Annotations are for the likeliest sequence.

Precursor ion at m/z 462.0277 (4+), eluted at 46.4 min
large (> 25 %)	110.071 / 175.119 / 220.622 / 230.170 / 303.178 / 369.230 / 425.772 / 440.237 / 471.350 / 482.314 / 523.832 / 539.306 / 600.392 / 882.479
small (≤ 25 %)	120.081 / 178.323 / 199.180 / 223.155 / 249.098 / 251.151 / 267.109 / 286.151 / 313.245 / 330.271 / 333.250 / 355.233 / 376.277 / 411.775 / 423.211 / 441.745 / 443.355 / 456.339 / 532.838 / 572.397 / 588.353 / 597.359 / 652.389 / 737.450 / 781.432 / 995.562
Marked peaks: 369.230 is b4++, 110.071 is imm(H), 440.237 is y3, 230.170 is intact tag, 600.392 is b3, 425.772 is b5++, 471.350 is b2, 539.306 is y4, 882.479 is y7, 220.622 is y3++, 523.832 is b7-H2O++, 303.178 is y2, 175.119 is y1, 482.314 is b6++, 652.389 is y5, 597.359 is b8++, 588.353 is b8-H2O++, 781.432 is y6, 443.355 is a2, 995.562 is y8, 572.397 is a3, 423.211 is y3-NH3, 251.151 is HL internal, 532.838 is b7++, 249.098 is EH-H2O internal, 223.155 is HL-CO internal, 737.450 is b4, 330.271 is a1, 267.109 is EH internal, 441.745 is y7++, 286.151 is y2-NH3
Possible identities: {"K[TMT6plex]LEHLITELVHQR": "65%", "[TMT6plex]-KLEHLITELVHQR": "35%"}
Protein's organism: Homo sapiens

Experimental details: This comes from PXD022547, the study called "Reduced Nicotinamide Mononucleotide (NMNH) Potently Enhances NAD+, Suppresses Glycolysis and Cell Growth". In terms of species, the sample is from Homo sapiens. Sample details: material: cultured cells. Protein digestion was performed with trypsin. The measurements used Orbitrap Fusion Lumos as the mass spectrometer and HCD for fragmentation.